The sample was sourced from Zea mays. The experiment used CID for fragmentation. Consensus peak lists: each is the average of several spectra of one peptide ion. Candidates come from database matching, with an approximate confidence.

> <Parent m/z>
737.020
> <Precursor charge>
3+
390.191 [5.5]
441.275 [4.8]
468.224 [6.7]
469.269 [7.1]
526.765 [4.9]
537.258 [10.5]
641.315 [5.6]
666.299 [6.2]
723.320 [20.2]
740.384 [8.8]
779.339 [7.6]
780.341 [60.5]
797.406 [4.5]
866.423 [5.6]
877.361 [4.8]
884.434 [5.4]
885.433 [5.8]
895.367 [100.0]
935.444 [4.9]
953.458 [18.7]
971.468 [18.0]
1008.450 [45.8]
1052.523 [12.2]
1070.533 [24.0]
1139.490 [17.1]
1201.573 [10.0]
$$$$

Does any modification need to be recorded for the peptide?
Affirmative: deamidation on N7.

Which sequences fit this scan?
GLAGGLN[Deamidated]GVGSSVMIDGGEFDGAK 99%

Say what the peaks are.
y(4) 390.191; a(6) 441.275; b(6) 469.269; y(5) 537.258; b(8) 641.315; y(6) 666.299; y(7) 723.320; b(9) 740.384; y(8) 780.341; b(10) 797.406; b(11)-H2O 866.423; y(9)-H2O 877.361; b(11) 884.434; b(11) 13C 885.433; y(9) 895.367; b(12)-H2O 953.458; b(12) 971.468; y(10) 1008.450; b(13)-H2O 1052.523; b(13) 1070.533; y(11) 1139.490; b(14) 1201.573

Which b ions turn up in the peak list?
b6, b8, b9, b10, b11, b12, b13 and b14.

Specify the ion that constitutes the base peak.
Peak m/z 895.367 -> y(9): the last 9 residues (DGGEFDGAK), charge 1+.

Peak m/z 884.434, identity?
The signal at m/z 884.434 corresponds to b(11), namely the first 11 residues (GLAGGLNGVGS), charge 1+.

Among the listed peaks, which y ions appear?
y4, y5, y6, y7, y8, y9, y10 and y11.